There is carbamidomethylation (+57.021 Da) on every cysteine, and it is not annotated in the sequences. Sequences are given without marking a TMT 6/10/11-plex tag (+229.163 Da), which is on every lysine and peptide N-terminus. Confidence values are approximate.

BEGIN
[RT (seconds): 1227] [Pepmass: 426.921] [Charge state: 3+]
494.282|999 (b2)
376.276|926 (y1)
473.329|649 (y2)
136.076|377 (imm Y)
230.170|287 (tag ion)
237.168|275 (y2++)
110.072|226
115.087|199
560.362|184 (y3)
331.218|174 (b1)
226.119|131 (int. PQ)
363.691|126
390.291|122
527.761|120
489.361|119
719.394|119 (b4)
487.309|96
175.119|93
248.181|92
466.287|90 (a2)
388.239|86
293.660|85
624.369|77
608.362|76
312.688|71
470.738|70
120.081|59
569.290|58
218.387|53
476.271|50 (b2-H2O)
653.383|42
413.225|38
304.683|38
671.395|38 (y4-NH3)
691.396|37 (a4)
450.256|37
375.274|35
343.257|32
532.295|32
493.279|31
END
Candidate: TYPQSPK
Estimated probability: 0.99
Modifications: only the fixed ones; Elemental formula: C53[13C]8H97N11[15N]2O16; Calculated monoisotopic mass: 1277.7385 Da; Share of listed intensity explained: 67%; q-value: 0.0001; Protein: MAP7 domain-containing protein 2 (Map7d2, D4A4L4); Position in protein: 326-332; Taxon: Rattus norvegicus; Precursor neutral mass: 1277.741 Da

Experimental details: Taxonomy: Rattus norvegicus. Sample details: material: adenohypophysis; multiplexed conditions: negative control and GnRH (gonadorelin) treated. Protein digestion was performed with trypsin. The instrument in this experiment was Q Exactive HF; ions were fragmented by HCD.